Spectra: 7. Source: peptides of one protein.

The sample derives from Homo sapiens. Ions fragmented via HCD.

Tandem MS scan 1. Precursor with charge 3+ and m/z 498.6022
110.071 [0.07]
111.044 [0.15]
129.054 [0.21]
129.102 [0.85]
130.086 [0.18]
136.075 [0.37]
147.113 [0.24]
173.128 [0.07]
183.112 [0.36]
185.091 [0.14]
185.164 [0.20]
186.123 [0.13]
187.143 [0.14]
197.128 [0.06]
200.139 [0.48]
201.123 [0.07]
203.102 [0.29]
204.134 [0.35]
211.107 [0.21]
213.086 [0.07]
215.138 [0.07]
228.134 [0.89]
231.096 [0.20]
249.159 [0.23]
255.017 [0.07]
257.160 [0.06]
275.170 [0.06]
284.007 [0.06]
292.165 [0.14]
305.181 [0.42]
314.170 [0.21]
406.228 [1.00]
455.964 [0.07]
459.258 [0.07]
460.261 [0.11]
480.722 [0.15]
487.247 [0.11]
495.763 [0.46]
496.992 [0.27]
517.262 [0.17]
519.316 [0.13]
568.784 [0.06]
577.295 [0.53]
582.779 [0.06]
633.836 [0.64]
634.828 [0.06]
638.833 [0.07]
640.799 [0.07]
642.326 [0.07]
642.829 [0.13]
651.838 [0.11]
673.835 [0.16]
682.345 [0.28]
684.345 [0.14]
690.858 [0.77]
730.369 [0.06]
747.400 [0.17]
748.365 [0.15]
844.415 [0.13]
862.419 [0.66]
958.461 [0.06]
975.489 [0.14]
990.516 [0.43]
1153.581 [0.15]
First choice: INLYKDNNITTGK, probability 0.99
Interpreted peaks: 129.102: y1-18; 130.086: y1-17; 136.075: imm. Y; 147.113: y1; 185.091: internal TT-18; 186.123: y2-18; 187.143: internal IT-28; 197.128: internal IT-18; 200.139: a2; 203.102: internal TT; 204.134: y2; 211.107: b2-17; 215.138: internal IT; 228.134: b2; 292.165: internal YK; 305.181: y3; 406.228: y4; 495.763: y9^2+; 519.316: y5; 568.784: y10-17^2+; 577.295: y10^2+; 633.836: y11^2+; 682.345: y12-17^2+; 690.858: y12^2+; 730.369: b6-17; 747.400: b6; 844.415: b7-17; 862.419: y8; 958.461: b8-17; 975.489: b8; 990.516: y9; 1153.581: y10

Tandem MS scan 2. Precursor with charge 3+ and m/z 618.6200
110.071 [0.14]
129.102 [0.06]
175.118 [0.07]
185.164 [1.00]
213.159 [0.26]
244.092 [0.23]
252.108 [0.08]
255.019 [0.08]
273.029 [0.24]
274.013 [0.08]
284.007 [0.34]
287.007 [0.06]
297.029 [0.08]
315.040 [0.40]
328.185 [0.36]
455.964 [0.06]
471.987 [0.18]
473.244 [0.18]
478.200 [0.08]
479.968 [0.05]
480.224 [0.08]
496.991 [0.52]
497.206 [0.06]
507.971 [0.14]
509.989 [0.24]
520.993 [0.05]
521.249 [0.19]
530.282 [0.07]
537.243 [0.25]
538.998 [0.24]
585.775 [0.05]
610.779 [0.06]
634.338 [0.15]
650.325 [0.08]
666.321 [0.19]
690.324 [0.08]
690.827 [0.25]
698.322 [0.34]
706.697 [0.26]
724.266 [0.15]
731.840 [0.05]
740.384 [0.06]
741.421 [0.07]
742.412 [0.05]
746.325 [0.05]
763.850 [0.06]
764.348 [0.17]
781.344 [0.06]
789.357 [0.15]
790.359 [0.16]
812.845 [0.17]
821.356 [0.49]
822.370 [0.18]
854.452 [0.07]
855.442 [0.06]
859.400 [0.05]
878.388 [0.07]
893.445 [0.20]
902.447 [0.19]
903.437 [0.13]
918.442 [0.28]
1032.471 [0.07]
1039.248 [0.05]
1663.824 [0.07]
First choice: VIDMPEHNPGNLGGTM[Oxidation]R, probability 0.90
Interpreted peaks: 110.071: imm. H; 175.118: y1; 185.164: a2; 213.159: b2; 328.185: b3; 473.244: y5-64; 478.200: internal PEHN; 480.224: y4; 537.243: y5; 650.325: y6; 666.321: y13-64^2+; 698.322: y13^2+; 731.840: y14-64^2+; 763.850: y14^2+; 789.357: y15-64^2+; 812.845: y15-17^2+; 821.356: y15^2+; 822.370: b7; 918.442: y9

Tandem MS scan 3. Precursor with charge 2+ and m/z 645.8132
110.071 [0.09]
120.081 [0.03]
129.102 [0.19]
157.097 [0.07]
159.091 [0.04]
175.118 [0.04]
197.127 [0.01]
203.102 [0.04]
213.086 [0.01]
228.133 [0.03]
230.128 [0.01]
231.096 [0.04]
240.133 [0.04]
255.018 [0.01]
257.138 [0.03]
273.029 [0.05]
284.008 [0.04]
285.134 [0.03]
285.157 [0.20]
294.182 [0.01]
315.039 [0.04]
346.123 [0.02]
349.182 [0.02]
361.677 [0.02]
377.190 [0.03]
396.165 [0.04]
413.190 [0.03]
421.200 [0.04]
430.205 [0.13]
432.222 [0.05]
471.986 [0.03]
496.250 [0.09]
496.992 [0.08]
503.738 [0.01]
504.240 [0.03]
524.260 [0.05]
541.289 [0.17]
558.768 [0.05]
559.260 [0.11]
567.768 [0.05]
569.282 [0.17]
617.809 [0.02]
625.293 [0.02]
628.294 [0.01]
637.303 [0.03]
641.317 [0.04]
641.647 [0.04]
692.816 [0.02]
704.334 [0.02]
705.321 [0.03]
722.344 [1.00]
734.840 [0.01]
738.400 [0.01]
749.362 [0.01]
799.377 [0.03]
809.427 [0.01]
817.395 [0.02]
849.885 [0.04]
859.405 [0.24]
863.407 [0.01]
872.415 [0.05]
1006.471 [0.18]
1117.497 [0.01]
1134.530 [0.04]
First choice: GVQFHPEFSSR, probability 0.99
Interpreted peaks: 110.071: imm. H; 120.081: imm. F; 129.102: a2; 157.097: b2; 175.118: y1; 228.133: internal VQ; 257.138: internal FH-28; 285.134: internal FH; 285.157: b3; 349.182: y3; 361.677: y6^2+; 413.190: internal QFH; 421.200: y7-18^2+; 430.205: y7^2+; 432.222: b4; 496.250: y4; 503.738: y8^2+; 541.289: a5; 559.260: y9-17^2+; 567.768: y9^2+; 569.282: b5; 625.293: y5; 637.303: precursor-17^2+; 704.334: y6-18; 705.321: y6-17; 722.344: y6; 859.405: y7; 1006.471: y8; 1117.497: y9-17; 1134.530: y9

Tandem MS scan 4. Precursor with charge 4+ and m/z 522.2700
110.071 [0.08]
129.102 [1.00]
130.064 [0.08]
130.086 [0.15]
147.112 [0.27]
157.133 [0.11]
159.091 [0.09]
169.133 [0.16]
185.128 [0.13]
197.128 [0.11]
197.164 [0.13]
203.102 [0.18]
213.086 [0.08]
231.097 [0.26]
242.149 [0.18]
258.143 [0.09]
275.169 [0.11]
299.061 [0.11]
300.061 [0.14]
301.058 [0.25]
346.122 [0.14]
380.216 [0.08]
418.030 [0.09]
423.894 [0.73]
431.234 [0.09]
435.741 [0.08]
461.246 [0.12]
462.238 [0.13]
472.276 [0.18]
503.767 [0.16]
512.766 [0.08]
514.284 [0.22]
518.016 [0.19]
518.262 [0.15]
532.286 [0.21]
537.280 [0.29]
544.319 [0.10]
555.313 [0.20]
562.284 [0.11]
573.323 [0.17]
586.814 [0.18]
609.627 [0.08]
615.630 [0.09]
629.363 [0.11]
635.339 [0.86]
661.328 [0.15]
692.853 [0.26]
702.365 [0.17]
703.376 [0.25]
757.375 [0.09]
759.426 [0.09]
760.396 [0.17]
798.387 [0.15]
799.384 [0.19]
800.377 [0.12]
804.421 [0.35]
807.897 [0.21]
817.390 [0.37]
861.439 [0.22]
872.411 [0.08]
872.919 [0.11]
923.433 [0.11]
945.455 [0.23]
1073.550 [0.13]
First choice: KITETEDPVKFHEAWQK, probability 0.99
Interpreted peaks: 110.071: imm. H; 129.102: y1-18; 130.086: y1-17; 147.112: y1; 159.091: imm. W; 169.133: internal PV-28; 197.128: internal PV; 203.102: internal TE-28; 213.086: internal DP; 231.097: internal TE; 258.143: y2-17; 275.169: y2; 346.122: internal TED; 423.894: y10^3+; 461.246: y3; 462.238: y11^3+; 472.276: b4; 518.016: precursor-17^4+; 518.262: precursor-17^4+ 13C; 532.286: y4; 537.280: y8^2+; 555.313: b5-18; 573.323: b5; 586.814: y9^2+; 615.630: y15^3+; 635.339: y10^2+; 661.328: y5; 692.853: y11^2+; 702.365: b6; 757.375: y12^2+; 798.387: y6; 799.384: b7-18; 807.897: y13^2+; 817.390: b7; 872.411: y14^2+; 872.919: y14^2+ 13C; 945.455: y7; 1073.550: y8

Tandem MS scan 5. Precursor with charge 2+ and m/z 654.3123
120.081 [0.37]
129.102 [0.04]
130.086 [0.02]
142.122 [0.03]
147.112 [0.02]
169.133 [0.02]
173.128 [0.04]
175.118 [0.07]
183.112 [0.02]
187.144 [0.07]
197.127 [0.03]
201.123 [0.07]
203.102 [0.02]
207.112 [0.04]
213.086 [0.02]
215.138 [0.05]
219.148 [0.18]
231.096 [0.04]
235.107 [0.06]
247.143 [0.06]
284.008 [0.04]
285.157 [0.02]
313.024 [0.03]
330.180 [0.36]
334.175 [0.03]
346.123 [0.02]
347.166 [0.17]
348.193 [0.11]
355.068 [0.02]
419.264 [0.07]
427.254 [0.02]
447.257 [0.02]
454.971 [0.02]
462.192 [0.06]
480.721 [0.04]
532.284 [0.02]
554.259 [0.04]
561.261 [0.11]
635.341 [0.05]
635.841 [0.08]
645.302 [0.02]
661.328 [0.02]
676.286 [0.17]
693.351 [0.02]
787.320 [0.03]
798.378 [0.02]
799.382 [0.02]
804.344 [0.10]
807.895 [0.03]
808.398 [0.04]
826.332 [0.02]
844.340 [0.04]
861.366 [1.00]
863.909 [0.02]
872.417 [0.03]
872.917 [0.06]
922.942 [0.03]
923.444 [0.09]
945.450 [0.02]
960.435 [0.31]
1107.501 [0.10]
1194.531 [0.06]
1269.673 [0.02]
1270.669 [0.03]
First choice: LSFVGQDVDGDR, probability 0.99
Interpreted peaks: 120.081: imm. F; 173.128: a2; 175.118: y1; 183.112: b2-18; 201.123: b2; 207.112: internal SF-28; 219.148: internal FV-28; 235.107: internal SF; 247.143: internal FV; 285.157: internal VGQ; 330.180: b3-18; 334.175: internal SFV; 347.166: y3; 348.193: b3; 419.264: a4; 447.257: b4; 462.192: y4; 480.721: y9^2+; 554.259: y10^2+; 561.261: y5; 645.302: precursor-18^2+; 676.286: y6; 787.320: y7-17; 804.344: y7; 844.340: y8-17; 861.366: y8; 960.435: y9; 1107.501: y10; 1194.531: y11
Probably co-isolated: ITETEDPVKFHEAWQK (3+), giving 147.112: y1; 215.138: b2; 532.284: y4; 661.328: y5; 945.450: y7; 1269.673: y10

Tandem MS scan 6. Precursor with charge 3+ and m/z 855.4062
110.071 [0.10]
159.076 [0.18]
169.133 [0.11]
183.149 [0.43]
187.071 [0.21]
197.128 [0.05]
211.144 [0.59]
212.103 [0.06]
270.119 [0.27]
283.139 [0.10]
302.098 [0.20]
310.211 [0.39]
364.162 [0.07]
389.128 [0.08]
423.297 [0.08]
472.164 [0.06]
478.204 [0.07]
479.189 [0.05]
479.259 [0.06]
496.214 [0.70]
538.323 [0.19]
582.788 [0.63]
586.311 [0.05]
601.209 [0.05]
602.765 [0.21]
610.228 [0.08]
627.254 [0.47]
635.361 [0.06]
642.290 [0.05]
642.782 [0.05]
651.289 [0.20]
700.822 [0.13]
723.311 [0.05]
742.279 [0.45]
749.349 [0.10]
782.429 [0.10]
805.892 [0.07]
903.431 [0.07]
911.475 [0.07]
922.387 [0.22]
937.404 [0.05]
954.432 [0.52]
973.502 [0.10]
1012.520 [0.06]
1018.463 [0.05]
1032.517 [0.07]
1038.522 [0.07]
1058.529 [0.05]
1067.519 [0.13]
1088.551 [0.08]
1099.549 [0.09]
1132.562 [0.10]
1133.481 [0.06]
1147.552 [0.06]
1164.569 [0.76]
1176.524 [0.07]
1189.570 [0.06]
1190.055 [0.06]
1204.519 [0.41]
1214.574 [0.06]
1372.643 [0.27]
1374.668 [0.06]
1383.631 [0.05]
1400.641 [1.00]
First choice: DADSTEFRPNAPVPLVIDMPEHN, probability 0.99
Interpreted peaks: 110.071: imm. H; 159.076: a2; 169.133: internal PV-28; 183.149: internal PL-28; 187.071: b2; 197.128: internal PV; 211.144: internal PL; 212.103: internal PN; 270.119: y2; 283.139: internal PNA; 302.098: b3; 310.211: internal VPL; 364.162: internal PEH; 389.128: b4; 423.297: internal PLVI; 472.164: b5-18; 478.204: y4-18; 479.189: y4-17; 479.259: internal PNAPV; 496.214: y4; 538.323: internal PLVID; 582.788: y10^2+; 601.209: b6-18; 602.765: b11^2+; 610.228: y5-17; 627.254: y5; 642.290: b12-18^2+; 642.782: b12-17^2+; 651.289: b12^2+; 700.822: b13^2+; 742.279: y6; 749.349: b14^2+; 805.892: b15^2+; 922.387: b8; 937.404: y8-17; 954.432: y8; 973.502: y17^2+; 1067.519: y9; 1088.551: y19^2+; 1133.481: b10; 1147.552: y10-17; 1164.569: y10; 1176.524: a11; 1189.570: y21^2+; 1204.519: b11; 1372.643: a13; 1400.641: b13

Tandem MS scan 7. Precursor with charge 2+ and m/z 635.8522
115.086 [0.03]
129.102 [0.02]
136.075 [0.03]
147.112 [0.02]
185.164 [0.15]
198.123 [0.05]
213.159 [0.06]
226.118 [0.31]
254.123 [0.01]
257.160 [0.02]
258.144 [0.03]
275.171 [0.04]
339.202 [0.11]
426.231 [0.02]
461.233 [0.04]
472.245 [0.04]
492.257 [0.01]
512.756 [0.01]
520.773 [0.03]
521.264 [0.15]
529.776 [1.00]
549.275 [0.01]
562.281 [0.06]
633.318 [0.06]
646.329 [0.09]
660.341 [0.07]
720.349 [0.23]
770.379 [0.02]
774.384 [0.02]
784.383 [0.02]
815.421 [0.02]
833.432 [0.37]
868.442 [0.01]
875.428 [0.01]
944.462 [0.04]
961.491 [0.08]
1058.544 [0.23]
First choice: LVPQLSATGEQK, probability 0.99
Interpreted peaks: 129.102: y1-18; 147.112: y1; 185.164: a2; 198.123: internal PQ-28; 213.159: b2; 226.118: internal PQ; 257.160: y2-18; 258.144: y2-17; 275.171: y2; 339.202: internal PQL; 426.231: internal PQLS; 461.233: y4; 472.245: y9-18^2+; 520.773: y10-18^2+; 521.264: y10-17^2+; 529.776: y10^2+; 562.281: y5; 633.318: y6; 720.349: y7; 815.421: y8-18; 833.432: y8; 944.462: y9-17; 961.491: y9; 1058.544: y10

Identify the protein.
CTP synthase 2 (CTPS2, Q9NRF8).

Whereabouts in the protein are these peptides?
INLYKDNNITTGK (80-92), LVPQLSATGEQK (182-193), KITETEDPVKFHEAWQK (344-360), DADSTEFRPNAPVPLVIDMPEHN (418-440), VIDMPEHNPGNLGGTMR (433-449), LSFVGQDVDGDR (497-508), GVQFHPEFSSR (522-532).

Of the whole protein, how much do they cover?
The sequence coverage is 97 of 586 residues, equal to 17%.